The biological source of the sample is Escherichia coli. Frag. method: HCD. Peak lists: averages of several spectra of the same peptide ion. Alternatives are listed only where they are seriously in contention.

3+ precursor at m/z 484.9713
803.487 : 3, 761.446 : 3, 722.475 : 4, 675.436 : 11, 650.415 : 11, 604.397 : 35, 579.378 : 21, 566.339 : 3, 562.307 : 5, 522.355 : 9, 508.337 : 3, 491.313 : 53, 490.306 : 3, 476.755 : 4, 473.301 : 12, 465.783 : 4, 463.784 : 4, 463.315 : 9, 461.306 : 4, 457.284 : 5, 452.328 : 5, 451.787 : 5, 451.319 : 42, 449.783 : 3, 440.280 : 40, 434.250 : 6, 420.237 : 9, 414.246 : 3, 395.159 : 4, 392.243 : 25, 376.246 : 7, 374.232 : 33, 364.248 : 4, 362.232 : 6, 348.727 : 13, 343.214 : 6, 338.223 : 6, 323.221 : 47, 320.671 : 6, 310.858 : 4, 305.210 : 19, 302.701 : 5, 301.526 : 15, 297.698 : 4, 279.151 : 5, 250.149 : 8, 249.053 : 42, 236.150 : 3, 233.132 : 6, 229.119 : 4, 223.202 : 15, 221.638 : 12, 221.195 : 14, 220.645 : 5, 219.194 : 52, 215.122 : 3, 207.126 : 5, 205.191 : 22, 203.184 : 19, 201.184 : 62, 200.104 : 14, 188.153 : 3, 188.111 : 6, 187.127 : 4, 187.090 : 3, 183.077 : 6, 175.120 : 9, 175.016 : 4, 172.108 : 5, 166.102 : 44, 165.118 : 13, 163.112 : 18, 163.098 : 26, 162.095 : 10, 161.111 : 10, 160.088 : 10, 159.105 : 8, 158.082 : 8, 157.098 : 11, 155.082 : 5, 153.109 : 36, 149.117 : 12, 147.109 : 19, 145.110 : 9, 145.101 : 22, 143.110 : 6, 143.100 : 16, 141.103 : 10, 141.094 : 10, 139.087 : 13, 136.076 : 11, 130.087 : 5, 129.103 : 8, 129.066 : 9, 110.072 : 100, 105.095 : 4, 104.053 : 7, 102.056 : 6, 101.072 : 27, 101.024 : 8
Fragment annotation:
* 451.319 = y_1
* 522.355 = y_2
* 579.378 = y_3
* 650.415 = y_4
* 392.243 = b_1
* 491.313 = b_2
* 604.397 = b_3
* 675.436 = b_4
* 803.487 = b_5
* 761.446 = y_5-NH3
* 473.301 = b_2-H2O
* 364.248 = a_1
* 463.315 = a_2
* 101.072 = imm. Q
* 305.210 = cleaved tag
* 452.328 = y_1 isotope
Matches:
#1 (itraq8)-SVIAQAGAK(itraq8), 0.99
Share of listed intensity explained: 21% | Backbone bonds with an ion: 8 of 8 | Protein's organism: Escherichia coli | Order not fixed by the main ion series: none